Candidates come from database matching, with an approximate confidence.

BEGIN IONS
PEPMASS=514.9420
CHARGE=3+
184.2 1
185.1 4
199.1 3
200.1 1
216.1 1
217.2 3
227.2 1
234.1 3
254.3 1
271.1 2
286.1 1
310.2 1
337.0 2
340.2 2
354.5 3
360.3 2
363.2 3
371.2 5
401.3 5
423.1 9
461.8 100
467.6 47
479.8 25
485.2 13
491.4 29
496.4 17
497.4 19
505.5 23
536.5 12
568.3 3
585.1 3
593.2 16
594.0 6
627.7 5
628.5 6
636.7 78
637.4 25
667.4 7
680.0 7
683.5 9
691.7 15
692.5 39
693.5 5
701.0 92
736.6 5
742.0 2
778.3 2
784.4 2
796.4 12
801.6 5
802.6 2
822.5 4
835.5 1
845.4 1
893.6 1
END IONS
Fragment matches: 185.1 [y1 +R[Label:13C(6)15N(4)]]; 371.2 [y3 +AD]; 845.4 [y7]; 423.1 [y7²⁺]; 479.8 [y8²⁺ +I]; 536.5 [y9²⁺ +L]; 593.2 [y10²⁺ +N]; 636.7 [y11²⁺ +S]; 701.0 [y12²⁺ +Q]; 467.6 [y12³⁺]; 736.6 [y13²⁺ +A]; 491.4 [y13³⁺]; 461.8 [b9²⁺]; 680.0 [b13²⁺]; 340.2 [b4-H2O]; 568.3 [b6-NH3]
Call: AAQSNLIHSNK[Label:13C(6)15N(2)]ADR[Label:13C(6)15N(4)] (99%)
Mods: a heavy SILAC label on K11 and a heavy SILAC label on R14
Chemical formula: C50[13C]12H105N17[15N]6O22
Calculated monoisotopic mass: 1541.8029 Da
Error: +0.8 ppm
Matched intensity: 63%
Bond coverage: 10 of 13
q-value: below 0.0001
Organism: Staphylococcus aureus
Observed mass: 1541.804 Da
Order not shown by the fragments: H8-S9, N10-K11, A12-D13

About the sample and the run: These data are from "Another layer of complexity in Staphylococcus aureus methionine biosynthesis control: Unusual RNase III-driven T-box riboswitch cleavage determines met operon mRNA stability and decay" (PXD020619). The sample analysed here came from Staphylococcus aureus subsp. aureus str. Newman. The sample: strain: Newman; material: cells; medium: chemically defined medium without methionine; treatment: methionine addition after methionine deprivation; dose: 10 mM methionine. The digest was prepared with trypsin. Fragment tolerance: 0.5 m/z.